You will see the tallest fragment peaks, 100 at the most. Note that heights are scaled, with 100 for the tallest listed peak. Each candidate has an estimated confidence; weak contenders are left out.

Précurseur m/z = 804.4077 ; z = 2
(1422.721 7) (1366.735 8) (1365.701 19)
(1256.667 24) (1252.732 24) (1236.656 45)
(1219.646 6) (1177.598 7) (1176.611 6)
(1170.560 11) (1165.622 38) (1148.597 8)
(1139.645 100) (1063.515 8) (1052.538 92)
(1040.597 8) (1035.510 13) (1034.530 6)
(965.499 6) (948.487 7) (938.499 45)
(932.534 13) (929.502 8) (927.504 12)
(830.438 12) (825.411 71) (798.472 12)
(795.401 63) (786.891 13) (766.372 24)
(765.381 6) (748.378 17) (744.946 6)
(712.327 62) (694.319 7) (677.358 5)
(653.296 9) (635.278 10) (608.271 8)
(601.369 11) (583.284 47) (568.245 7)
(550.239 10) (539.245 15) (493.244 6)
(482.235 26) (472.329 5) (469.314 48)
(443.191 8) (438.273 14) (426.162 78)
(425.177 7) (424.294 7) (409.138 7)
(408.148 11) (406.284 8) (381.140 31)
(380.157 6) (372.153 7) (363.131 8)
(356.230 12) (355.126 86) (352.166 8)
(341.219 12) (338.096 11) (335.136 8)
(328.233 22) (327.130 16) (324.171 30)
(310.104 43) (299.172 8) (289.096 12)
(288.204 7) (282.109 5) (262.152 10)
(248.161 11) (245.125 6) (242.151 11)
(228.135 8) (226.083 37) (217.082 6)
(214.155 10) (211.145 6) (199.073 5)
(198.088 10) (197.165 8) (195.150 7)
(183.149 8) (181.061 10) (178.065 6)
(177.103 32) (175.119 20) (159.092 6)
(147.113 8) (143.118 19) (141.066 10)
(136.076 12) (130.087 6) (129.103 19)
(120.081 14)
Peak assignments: -
Sequence: unidentified
Precursor neutral mass: 1606.801 Da

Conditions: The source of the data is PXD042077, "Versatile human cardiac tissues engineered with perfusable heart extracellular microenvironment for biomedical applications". The sample derives from Sus scrofa domesticus. Conditions of this sample: material: decellularized heart extracellular matrix hydrogel. Protease for the digest: trypsin. The peptide ions were fragmented by HCD; the mass spectrometer was Q Exactive HF.